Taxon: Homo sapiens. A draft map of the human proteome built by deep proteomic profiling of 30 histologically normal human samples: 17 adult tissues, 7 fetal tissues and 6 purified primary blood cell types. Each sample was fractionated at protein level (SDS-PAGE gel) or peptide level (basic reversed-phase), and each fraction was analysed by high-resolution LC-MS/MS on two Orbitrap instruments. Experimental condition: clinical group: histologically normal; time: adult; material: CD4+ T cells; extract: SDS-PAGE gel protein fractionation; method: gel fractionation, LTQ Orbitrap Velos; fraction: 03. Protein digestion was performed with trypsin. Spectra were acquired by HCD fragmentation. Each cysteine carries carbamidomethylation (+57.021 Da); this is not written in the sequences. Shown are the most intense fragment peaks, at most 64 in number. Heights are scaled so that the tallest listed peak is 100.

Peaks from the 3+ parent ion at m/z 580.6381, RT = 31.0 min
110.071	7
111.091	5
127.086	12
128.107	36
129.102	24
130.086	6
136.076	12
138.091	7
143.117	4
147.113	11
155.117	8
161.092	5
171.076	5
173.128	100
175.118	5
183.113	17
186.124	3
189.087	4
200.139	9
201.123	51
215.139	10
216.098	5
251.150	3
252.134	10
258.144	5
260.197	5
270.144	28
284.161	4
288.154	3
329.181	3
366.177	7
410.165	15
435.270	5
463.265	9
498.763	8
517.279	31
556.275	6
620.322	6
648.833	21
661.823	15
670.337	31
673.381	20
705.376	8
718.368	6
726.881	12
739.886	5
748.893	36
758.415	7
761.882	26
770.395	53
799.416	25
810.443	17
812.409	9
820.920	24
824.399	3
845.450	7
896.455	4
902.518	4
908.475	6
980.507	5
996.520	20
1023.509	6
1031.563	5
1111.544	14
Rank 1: VTSLGK[Carbamyl]DWHRPCLK
Conf.: 65%
Also possible: [Carbamyl]-VTSLGKDWHRPCLK, 35%
Source protein: Cysteine-rich protein 1 (CRIP1, P50238)
Residues: 17-30
Taxon: Homo sapiens
Neutral mass: 1738.892 Da
Peak identities for the first candidate: [(147.113, "y1"), (260.197, "y2"), (517.279, "y4"), (673.381, "y5"), (810.443, "y6"), (996.520, "y7"), (498.763, "y7++"), (1111.544, "y8"), (556.275, "y8++"), (670.337, "y10++"), (726.881, "y11++"), (770.395, "y12++"), (820.920, "y13++"), (201.123, "b2"), (288.154, "b3"), (129.102, "y1-H2O"), (130.086, "y1-NH3"), (661.823, "y10-NH3++"), (718.368, "y11-NH3++"), (761.882, "y12-NH3++"), (812.409, "y13-NH3++"), (183.113, "b2-H2O"), (270.144, "b3-H2O"), (173.128, "a2"), (161.092, "int(TS-CO)"), (171.076, "int(TS-H2O)"), (189.087, "int(TS)"), (258.144, "int(SLG)"), (110.071, "H immonium")]